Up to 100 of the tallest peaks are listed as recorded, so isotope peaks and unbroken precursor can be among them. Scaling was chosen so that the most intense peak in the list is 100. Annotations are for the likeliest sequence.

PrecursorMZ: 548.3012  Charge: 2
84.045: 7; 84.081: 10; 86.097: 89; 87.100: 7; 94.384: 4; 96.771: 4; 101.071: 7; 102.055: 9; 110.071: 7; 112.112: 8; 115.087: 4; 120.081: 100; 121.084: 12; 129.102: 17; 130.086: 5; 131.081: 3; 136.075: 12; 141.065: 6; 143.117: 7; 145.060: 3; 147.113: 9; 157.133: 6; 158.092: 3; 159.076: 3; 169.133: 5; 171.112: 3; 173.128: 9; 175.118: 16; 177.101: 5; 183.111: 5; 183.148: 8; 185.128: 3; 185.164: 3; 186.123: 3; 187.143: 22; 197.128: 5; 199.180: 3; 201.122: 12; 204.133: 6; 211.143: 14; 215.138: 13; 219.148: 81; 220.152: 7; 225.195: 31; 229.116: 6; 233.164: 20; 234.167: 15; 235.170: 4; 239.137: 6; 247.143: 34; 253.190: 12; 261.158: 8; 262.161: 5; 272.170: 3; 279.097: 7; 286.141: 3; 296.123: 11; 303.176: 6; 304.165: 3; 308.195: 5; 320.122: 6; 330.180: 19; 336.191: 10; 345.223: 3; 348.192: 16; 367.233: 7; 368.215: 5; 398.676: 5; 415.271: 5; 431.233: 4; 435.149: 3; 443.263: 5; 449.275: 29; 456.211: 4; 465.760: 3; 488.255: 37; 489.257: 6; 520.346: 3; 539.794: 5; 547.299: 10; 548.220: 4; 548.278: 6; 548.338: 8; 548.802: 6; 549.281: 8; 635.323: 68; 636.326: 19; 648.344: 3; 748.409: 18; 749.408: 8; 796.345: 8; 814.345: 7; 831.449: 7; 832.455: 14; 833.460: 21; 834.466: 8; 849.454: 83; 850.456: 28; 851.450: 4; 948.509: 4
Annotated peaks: 120.08 is imm(F); 86.10 is imm(L/I); 849.45 is y8; 219.15 is a2; 635.32 is y6; 488.26 is y5; 247.14 is b2; 850.46 is y8 M+1; 187.14 is TL-28 internal; 233.16 is LF-28 internal; 636.33 is y6 M+1; 330.18 is b3-18; 748.41 is y7; 348.19 is b3; 175.12 is y1; 215.14 is TL internal; 121.08 is imm(F) M+1; 201.12 is VT internal; 173.13 is VT-28 internal; 749.41 is y7 M+1; 261.16 is LF internal; 220.15 is a2 M+1; 84.05 is imm(Q-17); 101.07 is imm(Q); 87.10 is imm(L/I) M+1; 831.45 is y8-18; 303.18 is y3; 489.26 is y5 M+1; 443.26 is b4-18; 183.11 is VT-18 internal; 197.13 is TL-18 internal; 431.23 is y4; 465.76 is y9-18^2+; 158.09 is y1-17
Match: FVTLFGQGAR
Certainty: near certain
Formula: C51H78N14O13
Theoretical neutral mass: 1094.5873 Da
Error: +0.5 ppm
Explained intensity: 62%
Residues the ladder does not order: F1-V2, G8-A9

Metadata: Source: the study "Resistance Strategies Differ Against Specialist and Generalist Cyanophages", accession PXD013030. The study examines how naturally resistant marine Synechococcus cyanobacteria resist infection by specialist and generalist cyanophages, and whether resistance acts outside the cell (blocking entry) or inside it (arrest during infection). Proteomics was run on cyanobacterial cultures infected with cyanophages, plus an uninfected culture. Sample conditions: organism: Synechococcus; treatment: cyanophage infection. Peptides were generated by digestion with trypsin. The instrument in this experiment was Q Exactive; ions were fragmented by HCD.